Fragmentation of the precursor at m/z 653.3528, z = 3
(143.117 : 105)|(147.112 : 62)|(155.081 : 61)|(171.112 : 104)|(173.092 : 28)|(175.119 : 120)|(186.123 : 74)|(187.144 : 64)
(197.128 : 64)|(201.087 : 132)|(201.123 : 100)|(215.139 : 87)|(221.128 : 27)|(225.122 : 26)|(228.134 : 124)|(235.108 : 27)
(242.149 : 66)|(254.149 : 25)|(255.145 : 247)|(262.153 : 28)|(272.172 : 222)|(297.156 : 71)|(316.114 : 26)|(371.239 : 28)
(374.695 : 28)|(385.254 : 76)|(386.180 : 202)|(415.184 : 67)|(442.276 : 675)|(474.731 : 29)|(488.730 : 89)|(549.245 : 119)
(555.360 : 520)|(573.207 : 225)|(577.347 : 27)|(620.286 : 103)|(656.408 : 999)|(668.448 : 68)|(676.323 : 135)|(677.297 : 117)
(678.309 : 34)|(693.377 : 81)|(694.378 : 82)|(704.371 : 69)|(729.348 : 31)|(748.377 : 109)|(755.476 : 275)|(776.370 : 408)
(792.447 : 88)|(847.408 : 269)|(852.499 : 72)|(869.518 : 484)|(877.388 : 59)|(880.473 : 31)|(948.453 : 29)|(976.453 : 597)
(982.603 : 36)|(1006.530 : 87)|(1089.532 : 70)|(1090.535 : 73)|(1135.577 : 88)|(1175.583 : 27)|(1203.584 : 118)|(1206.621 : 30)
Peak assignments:
y(1) +R 175.119
y(2) +P 272.172
y(3) +L 385.254
y(4) +G 442.276
y(5) +L 555.360
y(6) +T 656.408
y(7) +V 755.476
y(8) +N 869.518
y(9) +I 982.603
b(3) +TFH 386.180
b(4) +Y 549.245
b(5) +A 620.286
b(6) +G 677.297
b(7) +V 776.370
b(8) +A 847.408
b(9) +E 976.453
b(9)(2+) 488.730
b(10) +I 1089.532
b(11) +N 1203.584
y(2)-NH3 255.145
y(8)-NH3 852.499
a(2) 221.128
a(7) 748.377
a(9) 948.453
a(11) 1175.583
VA-CO internal 143.117
VA internal 171.112
AE-CO internal 173.092
TL-CO internal 187.144
TL-H2O internal 197.128
AE internal 201.087
VT internal 201.123
TL internal 215.139
IN internal 228.134
YA internal 235.108
b(10)+i 1090.535
Candidates, best first:
- TFHYAGVAEINVTLGLPR, probability 0.99
PTMs: none
Formula: C90H140N24O25
Theoretical neutral mass: 1957.0421 Da
Explained intensity: 80%
Precursor neutral mass: 1957.037 Da

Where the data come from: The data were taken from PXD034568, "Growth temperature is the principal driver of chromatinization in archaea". The study asks what drives the large variation in nucleoid-associated protein (NAP) abundance across archaea, combining phylogenomics with quantitative proteomics. This deposit holds whole-cell extract proteomes of Methanomassiliicoccus luminyensis, used to measure relative NAP investment as a fraction of total protein. Anaerobic 10-day cultures pelleted; PreOmics iST kit lysis, sonication, Trypsin/LysC digestion; 100 µg loaded. Label-free DDA on Q Exactive with nano- or micro-flow C18 LC, positive mode, HCD top-12/top-10. Sample conditions: organism: Methanomassiliicoccus luminyensis; strain: DSM 25720; material: cells; extract: whole cell extract; time: 10 days growth. The digesting enzyme was trypsin. Instrument = Q Exactive; fragmentation = HCD.